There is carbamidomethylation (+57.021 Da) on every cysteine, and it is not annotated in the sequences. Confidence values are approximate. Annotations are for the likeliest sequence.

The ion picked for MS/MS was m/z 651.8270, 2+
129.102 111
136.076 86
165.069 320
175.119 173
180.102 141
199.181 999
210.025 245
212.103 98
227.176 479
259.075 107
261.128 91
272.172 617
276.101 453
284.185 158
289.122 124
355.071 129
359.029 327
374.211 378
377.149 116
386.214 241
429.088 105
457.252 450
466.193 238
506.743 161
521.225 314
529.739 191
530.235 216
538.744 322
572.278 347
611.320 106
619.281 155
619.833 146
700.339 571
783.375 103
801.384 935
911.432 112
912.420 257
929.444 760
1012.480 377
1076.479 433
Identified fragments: 175.12 y1 | 272.17 y2 | 386.21 y3 | 457.25 y4 | 572.28 y5 | 700.34 y6 | 801.38 y7 | 929.44 y8 | 1076.48 y9 | 538.74 y9++ | 227.18 b2 | 374.21 b3 | 783.38 y7-H2O | 911.43 y8-H2O | 912.42 y8-NH3 | 1012.48 y9-CH4SO | 506.74 y9-CH4SO++ | 529.74 y9-H2O++ | 530.24 y9-NH3++ | 199.18 a2 | 619.83 precursor-CH4SO++ | 212.10 NP internal | 261.13 IM[Oxidation] internal | 276.10 M[Oxidation]Q internal | 377.15 M[Oxidation]QT internal
Candidate peptides: {"LIM[Oxidation]QTQDANPR": "near certain, 99%"}
Modified residues: oxidation on M3; Calculated mass: 1301.6398 Da; Error: -0.3 ppm; Explained intensity: 77%; Backbone bonds with an ion: 9 of 10; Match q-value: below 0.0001; Protein's organism: Ectocarpus siliculosus; Neutral mass: 1301.639 Da; Order not fixed by the main ion series: none

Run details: The sample analysed here came from Ectocarpus siliculosus. Conditions of this sample: strain: Ec32; material: histones from isolated nuclei; extract: acid-extracted histones, SDS-PAGE gel band, protease digest. The digesting enzyme was trypsin. Spectra from Q Exactive HF-X, fragmentation method HCD.